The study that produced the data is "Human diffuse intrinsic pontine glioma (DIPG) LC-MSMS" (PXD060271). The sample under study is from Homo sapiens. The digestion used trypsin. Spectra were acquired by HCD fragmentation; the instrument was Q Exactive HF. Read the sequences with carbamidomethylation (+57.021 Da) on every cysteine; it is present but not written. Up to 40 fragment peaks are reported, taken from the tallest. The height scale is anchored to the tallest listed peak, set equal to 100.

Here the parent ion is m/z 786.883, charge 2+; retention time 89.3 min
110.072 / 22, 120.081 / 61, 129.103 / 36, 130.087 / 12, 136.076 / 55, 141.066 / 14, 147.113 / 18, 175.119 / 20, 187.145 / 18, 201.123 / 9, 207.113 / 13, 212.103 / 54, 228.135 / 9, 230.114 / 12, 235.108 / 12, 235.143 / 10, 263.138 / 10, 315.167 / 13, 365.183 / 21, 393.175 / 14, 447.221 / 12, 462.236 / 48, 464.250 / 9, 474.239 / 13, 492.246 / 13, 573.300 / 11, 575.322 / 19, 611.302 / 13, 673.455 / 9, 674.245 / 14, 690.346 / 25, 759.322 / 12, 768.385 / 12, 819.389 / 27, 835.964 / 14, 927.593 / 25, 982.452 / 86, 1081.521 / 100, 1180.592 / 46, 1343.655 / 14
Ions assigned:
* 120.081 = imm F
* 129.103 = y1-H2O
* 130.087 = y1-NH3
* 136.076 = imm Y
* 141.066 = b2-H2O
* 147.113 = y1
* 201.123 = y2-NH3
* 207.113 = int AY-CO
* 212.103 = b3-H2O
* 230.114 = b3
* 235.108 = int AY
* 235.143 = int YV-CO
* 263.138 = int YV
* 315.167 = y3
* 365.183 = a4
* 393.175 = b4
* 462.236 = y4
* 464.250 = a5
* 474.239 = b5-H2O
* 492.246 = b5
* 573.300 = b6-H2O
* 575.322 = y5
* 690.346 = y6
* 819.389 = y7
* 982.452 = y8
* 1081.521 = y9
* 1180.592 = y10
* 1343.655 = y11
Top hit: GTAYVVYEDIFD[Dehydrated]AK
Probability correct: 90%
Modified residues: dehydration on D12; Bond coverage: 10 of 13; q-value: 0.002; Source protein: Splicing factor 3B subunit 6 (SF3B6, Q9Y3B4); Location: 58-71; Taxon: Homo sapiens